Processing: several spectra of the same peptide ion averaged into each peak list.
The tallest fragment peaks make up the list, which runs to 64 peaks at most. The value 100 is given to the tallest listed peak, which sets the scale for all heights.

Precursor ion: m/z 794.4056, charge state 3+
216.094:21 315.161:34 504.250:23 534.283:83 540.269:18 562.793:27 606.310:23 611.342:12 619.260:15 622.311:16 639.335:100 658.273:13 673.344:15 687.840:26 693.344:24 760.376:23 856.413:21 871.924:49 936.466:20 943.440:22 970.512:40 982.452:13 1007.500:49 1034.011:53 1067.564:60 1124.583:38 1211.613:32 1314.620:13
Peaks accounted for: 673.344 y5; 760.376 y6; 970.512 y8; 1067.564 y9; 534.283 y9(2+); 1124.583 y10; 562.793 y10(2+); 1211.613 y11; 606.310 y11(2+); 687.840 y12(2+); 871.924 y16(2+); 1034.011 y19(2+); 216.094 b2; 315.161 b3; 540.269 b5; 639.335 b6; 936.466 b9; 1007.500 b10; 1314.620 b13; 622.311 b6-NH3; 611.342 a6; 619.260 internal PEAAYS
Likeliest peptide: SQVPQVPEAAYSGPPLSYYVTK
Posterior probability: 99%
Chemical formula: C110H165N25O34; Intensity explained: 87%; Bond coverage: 12 of 21; Residues whose order the peaks leave open: S1-Q2, P4-Q5, P7-A9, P15-L16, Y18-K22

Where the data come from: Sample source (organism): Zea mays. The fragments were produced by CID.